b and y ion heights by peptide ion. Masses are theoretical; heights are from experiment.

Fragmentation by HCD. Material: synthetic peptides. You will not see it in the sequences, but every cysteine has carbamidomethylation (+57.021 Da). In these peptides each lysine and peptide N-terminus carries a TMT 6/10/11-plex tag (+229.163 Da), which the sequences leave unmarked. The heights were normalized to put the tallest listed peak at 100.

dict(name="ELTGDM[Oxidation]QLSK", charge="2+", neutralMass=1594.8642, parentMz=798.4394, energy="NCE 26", mz_array=[1220.6030, 1133.5710, 1124.5819, 1023.5342, 892.4283, 851.4858, 745.3929, 704.4504, 630.3660, 619.3366, 576.3918, 573.3445, 472.2969, 463.3078, 376.2757, 359.2128], intensity_array=[10, 12, 19, 16, 5, 63, 100, 5, 4, 4, 4, 20, 24, 21, 21, 29], annotation=["b(9)", "b(8)", "y(8)", "y(7)", "b(6)", "y(5)", "b(5)", "y(4)", "b(4)", "y(9)(2+)", "y(3)", "b(3)", "b(2)", "y(2)", "y(1)", "b(1)"])

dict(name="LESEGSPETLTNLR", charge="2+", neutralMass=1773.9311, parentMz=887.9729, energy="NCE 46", mz_array=[1303.6488, 1159.5680, 1087.5742, 1058.5204, 943.5208, 832.4250, 745.3929, 717.4254, 688.3715, 616.3777, 559.3289, 503.2936, 472.2969, 402.2459, 343.2543, 288.2030, 175.1190], intensity_array=[1, 1, 3, 5, 4, 24, 20, 7, 14, 3, 11, 3, 23, 8, 22, 100, 70], annotation=["y(12)", "b(9)", "y(10)", "b(8)", "y(8)", "b(6)", "b(5)", "y(6)", "b(4)", "y(5)", "b(3)", "y(4)", "b(2)", "y(3)", "b(1)", "y(2)", "y(1)"])

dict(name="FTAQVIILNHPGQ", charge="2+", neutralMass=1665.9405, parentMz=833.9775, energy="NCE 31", mz_array=[1366.8044, 1290.7164, 1229.7455, 1189.6688, 1118.6317, 1115.7026, 1002.6185, 990.5731, 891.5047, 889.5345, 778.4206, 776.4504, 760.9430, 732.4323, 683.9059, 677.3820, 665.3365, 552.2525, 549.3234, 478.2863, 438.2096, 377.2386, 301.1506, 204.0979, 147.0764], intensity_array=[13, 3, 42, 2, 1, 31, 40, 4, 3, 55, 6, 48, 17, 6, 45, 22, 10, 10, 9, 8, 18, 13, 100, 17, 16], annotation=["b(10)", "y(12)", "b(9)", "y(11)", "y(10)", "b(8)", "b(7)", "y(9)", "y(8)", "b(6)", "y(7)", "b(5)", "b(12)(2+)", "b(11)(2+)", "b(10)(2+)", "b(4)", "y(6)", "y(5)", "b(3)", "b(2)", "y(4)", "b(1)", "y(3)", "y(2)", "y(1)"])

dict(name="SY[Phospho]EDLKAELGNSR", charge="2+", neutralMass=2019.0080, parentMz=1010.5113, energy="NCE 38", mz_array=[1845.9036, 1331.7480, 1216.7211, 1103.6371, 923.4554, 879.9394, 804.3015, 746.3792, 737.8652, 689.2745, 675.3420, 637.8253, 608.8642, 560.2319, 546.2994, 433.2154, 376.1939, 317.2022, 262.1510, 175.1190], intensity_array=[14, 13, 75, 14, 17, 11, 100, 44, 15, 9, 26, 12, 53, 8, 77, 36, 10, 29, 19, 38], annotation=["b(12)", "y(10)", "y(9)", "y(8)", "b(12)(2+)", "b(11)(2+)", "b(4)", "y(7)", "b(8)(2+)", "b(3)", "y(6)", "b(6)(2+)", "y(9)(2+)", "b(2)", "y(5)", "y(4)", "y(3)", "b(1)", "y(2)", "y(1)"])

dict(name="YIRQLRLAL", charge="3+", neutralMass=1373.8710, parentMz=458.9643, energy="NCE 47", mz_array=[903.5613, 713.4669, 662.4187, 585.4083, 530.3349, 506.3176, 491.8297, 472.3242, 452.2843, 435.2876, 395.7423, 393.2336, 331.7130, 203.1390, 132.1019], intensity_array=[7, 11, 11, 9, 3, 31, 4, 20, 18, 8, 31, 100, 42, 14, 34], annotation=["b(5)", "y(6)", "b(3)", "y(5)", "b(6)(2+)", "b(2)", "y(8)(2+)", "y(4)", "b(5)(2+)", "y(7)(2+)", "b(4)(2+)", "b(1)", "b(3)(2+)", "y(2)", "y(1)"])

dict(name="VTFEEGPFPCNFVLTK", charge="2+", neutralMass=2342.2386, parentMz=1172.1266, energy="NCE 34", mz_array=[1753.8457, 1654.7773, 1637.8558, 1508.8132, 1507.7089, 1451.7919, 1354.7390, 1207.6707, 1136.5825, 1110.6179, 989.5141, 950.5872, 892.4614, 836.5443, 835.4399, 706.3973, 689.4759, 604.3390, 590.4075, 577.3547, 477.3234, 430.2863, 376.2757, 329.2386], intensity_array=[6, 11, 11, 39, 11, 28, 6, 100, 94, 6, 11, 17, 67, 17, 100, 89, 39, 11, 94, 39, 89, 56, 72, 83], annotation=["b(13)", "b(12)", "y(12)", "y(11)", "b(11)", "y(10)", "y(9)", "y(8)", "b(8)", "y(7)", "b(7)", "y(6)", "b(6)", "y(5)", "b(5)", "b(4)", "y(4)", "y(8)(2+)", "y(3)", "b(3)", "y(2)", "b(2)", "y(1)", "b(1)"])

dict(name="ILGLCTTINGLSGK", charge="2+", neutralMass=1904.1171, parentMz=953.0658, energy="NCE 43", mz_array=[1449.7933, 1392.7719, 1279.6877, 1272.7184, 1215.6969, 1119.6571, 1101.6539, 1018.6094, 988.5699, 917.5618, 887.5222, 804.4777, 786.4745, 690.4348, 633.4133, 626.4438, 520.3292, 513.3598, 456.3383, 433.2972, 376.2757, 343.2543], intensity_array=[1, 1, 3, 2, 4, 3, 3, 4, 10, 6, 10, 19, 14, 19, 7, 23, 37, 60, 45, 28, 27, 100], annotation=["y(12)", "y(11)", "y(10)", "b(10)", "b(9)", "y(9)", "b(8)", "y(8)", "b(7)", "y(7)", "b(6)", "y(6)", "b(5)", "y(5)", "y(4)", "b(4)", "y(3)", "b(3)", "b(2)", "y(2)", "y(1)", "b(1)"])